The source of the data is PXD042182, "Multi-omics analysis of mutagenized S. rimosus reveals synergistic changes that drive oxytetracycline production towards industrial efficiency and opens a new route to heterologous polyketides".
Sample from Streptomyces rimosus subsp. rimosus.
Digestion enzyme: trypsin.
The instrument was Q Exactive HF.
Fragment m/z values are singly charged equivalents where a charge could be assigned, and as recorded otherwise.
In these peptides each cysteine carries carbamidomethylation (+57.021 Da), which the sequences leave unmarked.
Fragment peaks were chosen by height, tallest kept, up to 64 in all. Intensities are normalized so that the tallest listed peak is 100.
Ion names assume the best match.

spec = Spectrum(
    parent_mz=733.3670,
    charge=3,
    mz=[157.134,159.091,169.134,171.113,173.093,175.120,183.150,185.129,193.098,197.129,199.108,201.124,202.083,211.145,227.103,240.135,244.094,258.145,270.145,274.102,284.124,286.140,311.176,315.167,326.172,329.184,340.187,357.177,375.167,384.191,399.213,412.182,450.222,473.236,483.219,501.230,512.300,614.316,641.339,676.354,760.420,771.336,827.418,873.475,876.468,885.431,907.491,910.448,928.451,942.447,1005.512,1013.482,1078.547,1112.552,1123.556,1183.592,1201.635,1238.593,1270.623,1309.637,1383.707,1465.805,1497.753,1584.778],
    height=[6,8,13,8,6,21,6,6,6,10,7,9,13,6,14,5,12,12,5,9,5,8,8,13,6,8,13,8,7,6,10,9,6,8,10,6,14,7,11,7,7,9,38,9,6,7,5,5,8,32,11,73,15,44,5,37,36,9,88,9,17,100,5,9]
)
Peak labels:
1270.623 → y11
1013.482 → y8
1112.552 → y9
827.418 → y6
1183.592 → y10
942.447 → y7
175.120 → y1
1383.707 → y12
512.300 → y4
315.167 → b4
202.083 → int. SN
244.094 → int. GDA
258.145 → b3
641.339 → y5
399.213 → y3
483.219 → b6-H2O
412.182 → b5-H2O
201.124 → int. IS
1584.778 → y14
159.091 → imm(W)
286.140 → int. IGD
473.236 → a6
357.177 → int. IGDA
171.113 → int. GI
329.184 → int. SAVA
614.316 → b7
185.129 → int. AI
501.230 → b6
157.134 → int. AI-CO
240.135 → b3-H2O
1497.753 → y13
Putative peptide: SGIGDAISNISAVADWELSHR
How sure: near certain
Elemental formula: C94H148N28O33; Precursor error: +1.3 ppm; Intensity explained: 59%; Backbone bonds with an ion: 16 of 20; Measured neutral mass: 2197.079 Da; Residues whose order the peaks leave open: S1-I3, D5-A6, S19-H20